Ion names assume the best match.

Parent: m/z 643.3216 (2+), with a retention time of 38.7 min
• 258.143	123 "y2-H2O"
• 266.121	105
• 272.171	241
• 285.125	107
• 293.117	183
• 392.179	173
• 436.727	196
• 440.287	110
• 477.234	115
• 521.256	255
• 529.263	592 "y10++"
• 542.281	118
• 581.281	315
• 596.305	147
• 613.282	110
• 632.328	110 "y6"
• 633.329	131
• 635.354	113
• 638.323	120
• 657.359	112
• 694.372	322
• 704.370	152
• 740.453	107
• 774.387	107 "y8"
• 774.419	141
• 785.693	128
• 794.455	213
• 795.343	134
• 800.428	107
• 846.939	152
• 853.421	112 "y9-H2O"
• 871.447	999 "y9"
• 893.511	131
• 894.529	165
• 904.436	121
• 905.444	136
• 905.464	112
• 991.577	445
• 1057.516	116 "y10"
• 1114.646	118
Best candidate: LDWPAAGALDEK
Confidence in the match: 90%
Other possibilities: none close
Formula: C58H88N14O19
Mass error: -5.0 ppm
Share of listed intensity explained: 29%
Protein match: Glycosyltransferase involved in cell wall biogenesis (CCNA_01392, A0A0H3C6E9)
Location: 131-142
Measured neutral mass: 1284.629 Da
Residues whose order the peaks leave open: L1-D2, G7-K12

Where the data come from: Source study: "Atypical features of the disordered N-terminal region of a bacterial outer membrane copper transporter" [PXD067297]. Source organism: Caulobacter vibrioides NA1000. Experimental condition: strain: NA1000; medium: PYE. The peptides come from proteins digested with trypsin. What were the spectra measured on? timsTOF Pro.